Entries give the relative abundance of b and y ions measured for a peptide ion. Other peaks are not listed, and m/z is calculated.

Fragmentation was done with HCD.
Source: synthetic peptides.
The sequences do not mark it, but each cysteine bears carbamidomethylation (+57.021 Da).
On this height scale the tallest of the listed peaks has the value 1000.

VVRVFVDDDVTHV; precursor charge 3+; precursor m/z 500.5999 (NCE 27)
118.086|20 (y1); 199.144|90 (b2); 227.660|20 (b4^2+); 228.134|10 (y4^2+); 255.145|290 (y2);
285.648|20 (y5^2+); 301.195|190 (b5^2+); 343.161|30 (y6^2+); 350.729|50 (b6^2+); 355.245|90 (b3);
356.193|350 (y3); 400.675|30 (y7^2+); 408.242|100 (b7^2+); 450.209|20 (y8^2+); 454.314|130 (b4);
455.261|230 (y4); 465.756|30 (b8^2+); 523.269|30 (b9^2+); 570.288|280 (y5); 601.382|1000 (b5);
651.328|230 (y11^2+); 685.315|330 (y6); 691.857|80 (b12^2+); 700.450|250 (b6); 700.862|200 (y12^2+);
800.342|570 (y7); 815.477|120 (b7); 899.411|60 (y8); 930.504|30 (b8); 1045.531|60 (b9)

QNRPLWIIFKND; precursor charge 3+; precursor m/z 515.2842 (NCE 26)
134.045|173 (y1); 248.088|111 (y2); 318.671|161 (y5^2+); 375.213|123 (y6^2+); 376.183|309 (y3);
398.217|420 (b6^2+); 454.759|284 (b7^2+); 523.251|778 (y4); 609.347|444 (b5); 636.335|1000 (y5);
749.419|395 (y6); 795.426|938 (b6); 908.510|296 (b7)

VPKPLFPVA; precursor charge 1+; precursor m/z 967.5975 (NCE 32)
197.128|180 (b2); 286.176|380 (y3); 325.223|130 (b3); 422.276|60 (b4); 433.245|200 (y4);
535.360|180 (b5); 643.381|260 (y6); 682.429|1000 (b6); 771.476|70 (y7); 779.481|50 (b7);
868.529|70 (y8); 878.550|50 (b8)

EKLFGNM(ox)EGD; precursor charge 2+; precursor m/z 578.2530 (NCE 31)
134.045|805 (y1); 191.066|1000 (y2); 258.145|439 (b2); 320.109|122 (y3); 371.229|768 (b3);
467.144|354 (y4); 518.297|598 (b4); 575.319|73 (b5); 581.187|122 (y5); 638.209|256 (y6);
689.362|183 (b6); 785.277|268 (y7); 836.397|122 (b7); 965.440|171 (b8)

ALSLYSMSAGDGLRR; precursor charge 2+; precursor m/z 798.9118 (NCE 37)
175.119|1000 (y1); 185.128|576 (b2); 272.160|970 (b3); 385.245|121 (b4); 501.326|939 (y4);
525.261|61 (y10^2+); 606.793|91 (y11^2+); 663.335|121 (y12^2+); 706.851|273 (y13^2+); 831.443|61 (y8);
1049.516|91 (y10)

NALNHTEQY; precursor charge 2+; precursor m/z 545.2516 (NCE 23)
182.081|920 (y1); 186.087|650 (b2); 299.171|290 (b3); 310.140|350 (y2); 390.685|110 (b7^2+);
413.214|20 (b4); 439.182|20 (y3); 452.712|70 (y7^2+); 454.715|950 (b8^2+); 488.230|70 (y8^2+);
540.230|40 (y4); 550.273|70 (b5); 651.321|100 (b6); 677.289|70 (y5); 780.363|690 (b7);
791.332|410 (y6); 904.416|740 (y7); 908.422|1000 (b8); 975.453|60 (y8)

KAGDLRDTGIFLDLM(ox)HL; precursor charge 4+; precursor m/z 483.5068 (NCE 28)
132.102|40 (y1); 265.144|30 (y4^2+); 269.161|140 (y2); 322.657|40 (y5^2+); 372.188|30 (b4);
379.199|80 (y6^2+); 416.196|90 (y3); 452.733|40 (y7^2+); 457.738|210 (b9^2+); 514.280|1000 (b10^2+);
529.280|130 (y4); 587.814|850 (b11^2+); 588.310|510 (y10^2+); 644.307|450 (y5); 701.870|60 (b13^2+);
757.391|140 (y6); 758.412|60 (b14^2+); 904.460|20 (y7); 914.469|20 (b9); 1027.553|30 (b10)

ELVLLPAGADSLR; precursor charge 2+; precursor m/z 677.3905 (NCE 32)
175.119|20 (y1); 243.134|220 (b2); 342.202|260 (b3); 375.235|60 (y3); 393.709|70 (y8^2+);
450.251|10 (y9^2+); 455.286|120 (b4); 568.370|10 (b5); 618.321|30 (y6); 689.358|30 (y7);
786.410|1000 (y8); 899.495|140 (y9); 1012.579|120 (y10); 1111.647|30 (y11)

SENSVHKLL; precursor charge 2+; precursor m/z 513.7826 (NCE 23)
132.102|40 (y1); 217.082|260 (b2); 245.186|150 (y2); 331.125|50 (b3); 373.281|160 (y3);
391.693|100 (b7^2+); 405.745|350 (y7^2+); 418.157|50 (b4); 448.235|1000 (b8^2+); 470.267|60 (y8^2+);
510.340|260 (y4); 517.225|40 (b5); 609.408|70 (y5); 654.284|150 (b6); 696.440|110 (y6);
782.379|230 (b7); 810.483|250 (y7); 895.463|50 (b8)